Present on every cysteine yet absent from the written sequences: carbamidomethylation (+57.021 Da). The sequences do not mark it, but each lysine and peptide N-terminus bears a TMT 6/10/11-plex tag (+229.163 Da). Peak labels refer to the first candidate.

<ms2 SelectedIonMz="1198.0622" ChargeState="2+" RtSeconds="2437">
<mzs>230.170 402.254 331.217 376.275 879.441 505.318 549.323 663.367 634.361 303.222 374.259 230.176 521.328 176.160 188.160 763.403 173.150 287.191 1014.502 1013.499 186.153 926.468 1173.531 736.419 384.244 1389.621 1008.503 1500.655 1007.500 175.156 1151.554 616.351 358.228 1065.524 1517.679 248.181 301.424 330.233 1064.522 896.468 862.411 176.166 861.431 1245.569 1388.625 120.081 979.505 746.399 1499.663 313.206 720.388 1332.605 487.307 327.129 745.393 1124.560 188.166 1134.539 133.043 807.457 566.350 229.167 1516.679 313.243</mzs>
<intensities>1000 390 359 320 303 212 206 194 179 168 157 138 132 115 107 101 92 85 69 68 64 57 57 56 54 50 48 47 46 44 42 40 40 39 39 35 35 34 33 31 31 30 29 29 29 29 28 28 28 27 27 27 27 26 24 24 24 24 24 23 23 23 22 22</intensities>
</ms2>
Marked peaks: 376.275 = y1 +K, 505.318 = y2 +E, 634.361 = y3 +E, 763.403 = y4 +E, 926.468 = y5 +Y, 1013.499 = y6 +S, 1173.531 = y7 +C, 1388.625 = y10 +GSA, 1516.679 = y11 +Q, 331.217 = b1 +T, 402.254 = b2 +A, 549.323 = b3 +F, 663.367 = b4 +N, 879.441 = b6 +TD, 1007.500 = b7 +Q, 1064.522 = b8 +G, 1151.554 = b9 +S, 487.307 = y2-H2O, 616.351 = y3-H2O, 745.393 = y4-H2O, 1499.663 = y11-NH3, 384.244 = b2-H2O, 746.399 = b5-H2O, 861.431 = b6-H2O, 862.411 = b6-NH3, 303.222 = a1, 374.259 = a2, 521.328 = a3, 979.505 = a7, 120.081 = F immonium, 133.043 = C(cam) immonium, 230.170 = cleaved tag, 1008.503 = b7 13C, 1014.502 = y6 13C, 1065.524 = b8 13C, 1500.655 = y11-NH3 13C, 1517.679 = y11 13C
Suggested sequence: TAFNTDQGSACSYEEEK [99%]
Mods: only the fixed ones; Chemical formula: C95[13C]8H157N23[15N]2O38S; Theoretical neutral mass: 2394.1051 Da; Precursor mass error: +2.0 ppm; Explained intensity: 79%; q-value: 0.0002; Observed mass: 2394.110 Da; Stretches of unproven order: T5-D6

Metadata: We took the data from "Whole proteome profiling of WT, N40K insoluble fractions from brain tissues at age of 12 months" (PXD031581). Taxon: Mus musculus. Sample conditions: run type: fraction series; material: hippocampus; time: 12 months of age; extract: RIPA-insoluble fraction (8 M urea, 2% SDS); tmt mix: wild type and N40K transgenic; fraction: 30. Cleaved with trypsin. Run on Q Exactive HF, fragmented with HCD.